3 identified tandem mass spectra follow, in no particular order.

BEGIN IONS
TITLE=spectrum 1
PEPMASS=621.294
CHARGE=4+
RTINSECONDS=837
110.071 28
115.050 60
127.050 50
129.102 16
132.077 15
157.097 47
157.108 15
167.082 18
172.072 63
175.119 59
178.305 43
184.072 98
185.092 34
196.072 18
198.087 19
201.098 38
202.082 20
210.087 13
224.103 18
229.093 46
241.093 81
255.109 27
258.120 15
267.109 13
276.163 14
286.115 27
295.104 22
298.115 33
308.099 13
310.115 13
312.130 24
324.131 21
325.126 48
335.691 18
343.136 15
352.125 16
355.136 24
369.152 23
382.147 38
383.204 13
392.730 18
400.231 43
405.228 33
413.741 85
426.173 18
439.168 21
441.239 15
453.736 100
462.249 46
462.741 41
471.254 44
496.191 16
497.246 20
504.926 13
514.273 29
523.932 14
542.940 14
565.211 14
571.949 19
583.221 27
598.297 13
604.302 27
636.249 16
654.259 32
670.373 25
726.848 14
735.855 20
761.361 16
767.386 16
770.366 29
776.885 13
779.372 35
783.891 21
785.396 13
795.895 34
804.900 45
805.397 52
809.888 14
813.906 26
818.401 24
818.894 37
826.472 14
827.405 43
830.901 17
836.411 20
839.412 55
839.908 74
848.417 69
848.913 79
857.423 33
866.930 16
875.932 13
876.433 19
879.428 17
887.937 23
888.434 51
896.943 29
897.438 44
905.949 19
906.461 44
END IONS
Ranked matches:
#1 GGGGGGGGGSAPSGGGGGATIDDRRNPQR 99%
Mods: none; Formula: C95H156N40O39
Ions assigned: 115.050 = b2 | 157.097 = int. PS-CO | 157.108 = y1-H2O | 167.082 = int. PS-H2O | 172.072 = b3 | 175.119 = y1 | 184.072 = int. GGS-H2O | 185.092 = int. PS | 201.098 = a4 | 202.082 = int. GGS | 229.093 = b4 | 258.120 = a5 | 276.163 = y6 3+ | 286.115 = b5 | 325.126 = b6-H2O | 335.691 = y5 2+ | 343.136 = b6 | 382.147 = b7-H2O | 383.204 = y3-NH3 | 400.231 = y3 | 405.228 = y6-NH3 2+ | 413.741 = y6 2+ | 439.168 = b8-H2O | 462.249 = y7-H2O 2+ | 462.741 = y7-NH3 2+ | 471.254 = y7 2+ | 496.191 = b9-H2O | 497.246 = y4-NH3 | 504.926 = y14 3+ | 514.273 = y4 | 523.932 = y15 3+ | 542.940 = y16 3+ | 571.949 = y17 3+ | 583.221 = b10-H2O | 604.302 = y18 3+ | 654.259 = b11-H2O | 670.373 = y5 | 776.885 = y15-NH3 2+ | 785.396 = y15 2+ | 804.900 = y16-H2O 2+ | 805.397 = y16-NH3 2+ | 813.906 = y16 2+ | 826.472 = y6 | 848.417 = y17-H2O 2+ | 848.913 = y17-NH3 2+ | 857.423 = y17 2+ | 896.943 = y18-H2O 2+ | 897.438 = y18-NH3 2+ | 905.949 = y18 2+

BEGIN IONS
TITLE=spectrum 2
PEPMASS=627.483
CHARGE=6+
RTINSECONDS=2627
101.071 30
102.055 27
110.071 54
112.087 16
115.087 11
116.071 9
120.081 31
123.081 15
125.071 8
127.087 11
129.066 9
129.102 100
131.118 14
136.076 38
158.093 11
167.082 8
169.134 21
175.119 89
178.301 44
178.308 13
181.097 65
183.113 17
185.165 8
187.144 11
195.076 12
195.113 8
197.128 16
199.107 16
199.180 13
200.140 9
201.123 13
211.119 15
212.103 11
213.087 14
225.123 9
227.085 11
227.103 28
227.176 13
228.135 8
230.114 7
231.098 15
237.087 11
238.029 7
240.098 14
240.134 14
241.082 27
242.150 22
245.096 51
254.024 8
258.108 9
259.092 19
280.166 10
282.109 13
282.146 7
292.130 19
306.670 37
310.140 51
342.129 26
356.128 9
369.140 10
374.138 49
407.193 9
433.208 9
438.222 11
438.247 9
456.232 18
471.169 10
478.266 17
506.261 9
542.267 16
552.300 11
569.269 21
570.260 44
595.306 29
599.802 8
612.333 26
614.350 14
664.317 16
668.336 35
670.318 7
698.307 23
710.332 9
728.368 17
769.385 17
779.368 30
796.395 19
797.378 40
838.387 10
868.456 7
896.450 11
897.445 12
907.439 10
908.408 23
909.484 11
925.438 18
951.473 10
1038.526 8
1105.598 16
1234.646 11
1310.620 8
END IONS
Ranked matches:
#1 M[Oxidation]PEPVLQVARPEDEVLQEEVKEETLQDGSHRR 90%
Mods: oxidation on M1; Formula: C158H259N47O57S
Ions assigned: 101.071 = immonium Q | 102.055 = immonium E | 110.071 = immonium H | 112.087 = immonium R-NH3 | 158.093 = y1-NH3 | 175.119 = y1 | 181.097 = b2-CH4SO | 227.085 = b2-H2O | 245.096 = b2 | 306.670 = y5 2+ | 310.140 = b3-CH4SO | 342.129 = int. PED | 356.128 = b3-H2O | 374.138 = b3 | 407.193 = b4-CH4SO | 438.222 = int. GSHR | 471.169 = int. PEDE | 506.261 = b5-CH4SO | 542.267 = a5 | 570.260 = b5 | 595.306 = y5-NH3 | 599.802 = y10 2+ | 612.333 = y5 | 664.317 = y11 2+ | 710.332 = y6-NH3 | 728.368 = y12 2+ | 769.385 = y13-NH3 2+ | 838.387 = y7-NH3 | 951.473 = y8-NH3 | 1310.620 = y11-NH3

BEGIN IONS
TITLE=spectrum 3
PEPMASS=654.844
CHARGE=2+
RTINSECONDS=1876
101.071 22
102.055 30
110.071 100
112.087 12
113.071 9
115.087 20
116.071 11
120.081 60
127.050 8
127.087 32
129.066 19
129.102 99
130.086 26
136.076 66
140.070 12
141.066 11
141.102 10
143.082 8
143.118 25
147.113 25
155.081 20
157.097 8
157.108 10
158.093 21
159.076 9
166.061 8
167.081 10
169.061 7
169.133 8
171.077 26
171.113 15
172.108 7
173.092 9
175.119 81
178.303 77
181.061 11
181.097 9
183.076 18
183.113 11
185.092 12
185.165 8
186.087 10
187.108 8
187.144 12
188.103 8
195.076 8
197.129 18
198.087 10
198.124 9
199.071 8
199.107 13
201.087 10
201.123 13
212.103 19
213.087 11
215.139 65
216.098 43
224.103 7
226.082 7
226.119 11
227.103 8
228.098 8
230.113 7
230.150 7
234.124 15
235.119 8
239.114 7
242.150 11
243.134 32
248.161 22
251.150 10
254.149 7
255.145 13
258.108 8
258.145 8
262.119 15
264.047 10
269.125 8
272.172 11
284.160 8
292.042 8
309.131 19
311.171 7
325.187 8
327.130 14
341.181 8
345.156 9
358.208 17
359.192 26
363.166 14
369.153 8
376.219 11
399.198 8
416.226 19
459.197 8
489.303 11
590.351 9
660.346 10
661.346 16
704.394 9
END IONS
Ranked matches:
#1 LETNFNTLQTK 95%
Mods: none; Formula: C57H93N15O20
Ions assigned: 101.071 = immonium Q | 102.055 = immonium E | 120.081 = immonium F | 129.102 = y1-H2O | 130.086 = y1-NH3 | 147.113 = y1 | 215.139 = a2 | 230.150 = y2-H2O | 243.134 = b2 | 248.161 = y2 | 358.208 = y3-H2O | 359.192 = y3-NH3 | 376.219 = y3 | 489.303 = y4 | 590.351 = y5 | 704.394 = y6

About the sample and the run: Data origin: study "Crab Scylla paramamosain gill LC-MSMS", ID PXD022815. The sample was sourced from Scylla paramamosain. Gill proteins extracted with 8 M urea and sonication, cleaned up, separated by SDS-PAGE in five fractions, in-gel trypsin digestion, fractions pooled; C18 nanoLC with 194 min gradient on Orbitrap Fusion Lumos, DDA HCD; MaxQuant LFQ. The protease used was trypsin. Instrument = Orbitrap Fusion Lumos; fragmentation = HCD.